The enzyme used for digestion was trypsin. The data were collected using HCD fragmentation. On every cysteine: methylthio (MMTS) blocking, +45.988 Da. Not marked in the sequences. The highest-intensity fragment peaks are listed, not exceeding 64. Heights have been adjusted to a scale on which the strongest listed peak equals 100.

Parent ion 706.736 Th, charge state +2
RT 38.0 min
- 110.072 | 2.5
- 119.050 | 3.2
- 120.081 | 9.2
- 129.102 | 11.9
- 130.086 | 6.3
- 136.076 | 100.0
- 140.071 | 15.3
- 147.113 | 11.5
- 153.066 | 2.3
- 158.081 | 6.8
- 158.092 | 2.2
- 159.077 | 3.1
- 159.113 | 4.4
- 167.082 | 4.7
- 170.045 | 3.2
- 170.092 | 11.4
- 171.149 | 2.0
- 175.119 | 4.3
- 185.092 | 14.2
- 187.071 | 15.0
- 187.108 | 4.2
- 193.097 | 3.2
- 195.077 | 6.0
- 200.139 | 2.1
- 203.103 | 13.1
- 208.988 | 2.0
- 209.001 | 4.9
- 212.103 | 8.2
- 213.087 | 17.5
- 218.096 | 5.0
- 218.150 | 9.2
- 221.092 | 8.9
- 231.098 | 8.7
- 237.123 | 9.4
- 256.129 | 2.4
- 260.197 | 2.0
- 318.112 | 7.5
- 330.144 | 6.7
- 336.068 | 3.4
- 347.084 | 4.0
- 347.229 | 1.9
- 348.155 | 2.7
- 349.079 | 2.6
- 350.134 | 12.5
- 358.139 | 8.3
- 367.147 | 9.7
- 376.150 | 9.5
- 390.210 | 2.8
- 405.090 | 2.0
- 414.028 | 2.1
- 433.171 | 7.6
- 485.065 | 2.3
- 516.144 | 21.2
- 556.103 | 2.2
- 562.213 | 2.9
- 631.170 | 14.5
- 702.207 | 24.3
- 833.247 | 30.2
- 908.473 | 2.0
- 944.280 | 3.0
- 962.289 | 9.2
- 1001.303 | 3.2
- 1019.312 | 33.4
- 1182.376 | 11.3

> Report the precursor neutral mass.
From (m/z − 1.00728) × 2 we get 1411.457 Da.

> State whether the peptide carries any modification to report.
No modification to report.

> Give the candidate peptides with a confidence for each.
- ETYGEMADCCAK: secure, 99%

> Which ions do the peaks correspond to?
mz,ion
147.113,y(1)
218.150,y(2)
367.147,y(3)
516.144,y(4)
631.170,y(5)
702.207,y(6)
833.247,y(7)
962.289,y(8)
1019.312,y(9)
1182.376,y(10)
231.098,b(2)
129.102,y(1)-H2O
130.086,y(1)-NH3
200.139,y(2)-H2O
944.280,y(8)-H2O
1001.303,y(9)-H2O
213.087,b(2)-H2O
376.150,b(3)-H2O
433.171,b(4)-H2O
562.213,b(5)-H2O
203.103,a(2)
159.077,internal GE-CO
187.071,internal GE
193.097,internal YG-CO
221.092,internal YG
318.112,internal GEM
336.068,internal ADC
350.134,internal YGE
414.028,internal DCC
485.065,internal ADCC
136.076,imm(Y)

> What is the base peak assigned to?
m/z 136.076: imm(Y), the immonium ion of tyrosine.

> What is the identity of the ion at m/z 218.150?
The ion at m/z 218.150 is y(2), corresponding to the last 2 residues (AK), charge 1+.

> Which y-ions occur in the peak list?
y1, y2, y3, y4, y5, y6, y7, y8, y9 and y10.